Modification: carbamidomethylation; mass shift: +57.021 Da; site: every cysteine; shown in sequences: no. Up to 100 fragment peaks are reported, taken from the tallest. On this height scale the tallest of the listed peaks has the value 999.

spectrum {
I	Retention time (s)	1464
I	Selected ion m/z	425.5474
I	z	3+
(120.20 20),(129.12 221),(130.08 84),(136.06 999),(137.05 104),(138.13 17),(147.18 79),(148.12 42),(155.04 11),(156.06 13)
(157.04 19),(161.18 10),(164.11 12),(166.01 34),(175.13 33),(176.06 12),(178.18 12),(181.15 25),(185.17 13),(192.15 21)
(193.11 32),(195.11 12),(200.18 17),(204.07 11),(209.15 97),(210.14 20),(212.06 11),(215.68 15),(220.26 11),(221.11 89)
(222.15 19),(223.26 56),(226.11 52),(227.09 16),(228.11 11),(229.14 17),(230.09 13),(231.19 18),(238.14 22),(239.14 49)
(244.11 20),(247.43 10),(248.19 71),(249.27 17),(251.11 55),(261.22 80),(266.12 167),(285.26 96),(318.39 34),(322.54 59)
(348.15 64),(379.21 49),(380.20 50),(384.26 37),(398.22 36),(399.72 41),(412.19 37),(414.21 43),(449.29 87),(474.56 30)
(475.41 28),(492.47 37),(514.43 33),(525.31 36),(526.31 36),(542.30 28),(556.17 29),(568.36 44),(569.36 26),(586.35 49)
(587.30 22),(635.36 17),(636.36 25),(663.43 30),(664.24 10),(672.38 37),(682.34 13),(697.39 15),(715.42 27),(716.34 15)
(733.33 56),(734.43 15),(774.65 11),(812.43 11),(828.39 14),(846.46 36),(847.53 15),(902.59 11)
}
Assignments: 147.18 y1; 261.22 y2; 348.15 y3; 449.29 y4; 586.35 y5; 733.33 y6; 846.46 y7; 492.47 y8++; 221.11 b2; 542.30 b5; 129.12 y1-H2O; 568.36 y5-H2O; 715.42 y6-H2O; 193.11 a2; 120.20 immonium F; 136.06 immonium Y; 587.30 y5 iso1; 716.34 y6-H2O iso1; 734.43 y6 iso1; 847.53 y7 iso1
Likeliest peptide: YGAHLFHTSNK
Match confidence: 99%
Monoisotopic mass: 1273.6204 Da | Share of listed intensity explained: 48% | Bonds covered: 9 of 10 | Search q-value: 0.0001 | Protein: UDP-galactopyranose mutase (glf, I7GAR6) | Observed mass: 1273.620 Da | Order not fixed by the main ion series: Y1-G2

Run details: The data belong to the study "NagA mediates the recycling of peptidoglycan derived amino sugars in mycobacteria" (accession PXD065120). The sample originates from Mycolicibacterium smegmatis. Conditions of this sample: material: whole cells; medium: Middlebrook 7H9; time: mid-exponential phase (OD600 0.8); genotype: wild type. The proteins had been digested by trypsin. Tandem mass spectra were obtained on Orbitrap Fusion. Fragment m/z values are accurate only to about 0.5.